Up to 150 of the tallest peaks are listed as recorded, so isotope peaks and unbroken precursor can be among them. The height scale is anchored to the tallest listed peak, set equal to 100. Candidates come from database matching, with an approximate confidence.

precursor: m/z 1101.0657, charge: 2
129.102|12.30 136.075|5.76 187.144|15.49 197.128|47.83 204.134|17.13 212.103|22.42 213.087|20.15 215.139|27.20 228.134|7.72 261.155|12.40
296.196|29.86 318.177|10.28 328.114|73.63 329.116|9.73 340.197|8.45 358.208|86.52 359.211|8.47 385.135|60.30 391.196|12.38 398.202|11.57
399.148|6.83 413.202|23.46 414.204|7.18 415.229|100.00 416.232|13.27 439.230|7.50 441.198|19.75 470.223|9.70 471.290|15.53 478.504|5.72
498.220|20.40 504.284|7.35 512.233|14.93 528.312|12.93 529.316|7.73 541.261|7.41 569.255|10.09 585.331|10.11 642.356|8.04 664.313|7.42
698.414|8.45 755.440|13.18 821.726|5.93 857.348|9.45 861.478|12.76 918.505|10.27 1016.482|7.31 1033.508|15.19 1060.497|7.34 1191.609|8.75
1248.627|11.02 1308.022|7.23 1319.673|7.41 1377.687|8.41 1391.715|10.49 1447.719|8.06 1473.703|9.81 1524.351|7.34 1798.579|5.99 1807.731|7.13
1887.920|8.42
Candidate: LTVPDDIAANC(cam)IYLNIPNKG
Certainty: 99%
PTMs: carbamidomethylation on C11
Molecular formula: C97H157N25O31S
Precursor mass error: -1.3 ppm
Explained intensity: 53%
Protein match: N(G),N(G)-dimethylarginine dimethylaminohydrolase 1 (DDAH1, O94760)
Observed mass: 2200.117 Da
Residues the ladder does not order: L1-T2, P4-N10, C11-I12, K19-G20
Explained peaks: 136.075 [Y immonium]; 187.144 [a(2)+]; 197.128 [b(2)-H2O+]; 204.134 [y(2)+]; 215.139 [b(2)+]; 296.196 [b(3)-H2O+]; 318.177 [y(3)+]; 328.114 [PDD internal]; 329.116 [PDD internal isotope]; 340.197 [PNK internal]; 391.196 [YLN internal]; 398.202 [y(4)-NH3+]; 413.202 [TVPD internal]; 414.204 [TVPD internal isotope]; 415.229 [y(4)+]; 416.232 [y(4)+ isotope]; 439.230 [NIPN internal]; 441.198 [PDDI internal]; 504.284 [IYLN internal]; 512.233 [PDDIA internal]; 528.312 [y(5)+]; 529.316 [y(5)+ isotope]; 642.356 [y(6)+]; 755.440 [y(7)+]; 918.505 [y(8)+]; 1191.609 [y(10)+]; 1887.920 [y(17)+]

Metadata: Origin (species): Homo sapiens. Recorded for this sample: clinical group: histologically normal; time: adult; material: frontal cortex; extract: SDS-PAGE gel protein fractionation; method: gel fractionation, LTQ Orbitrap Elite; fraction: 18. The technique used to fragment the peptides was HCD.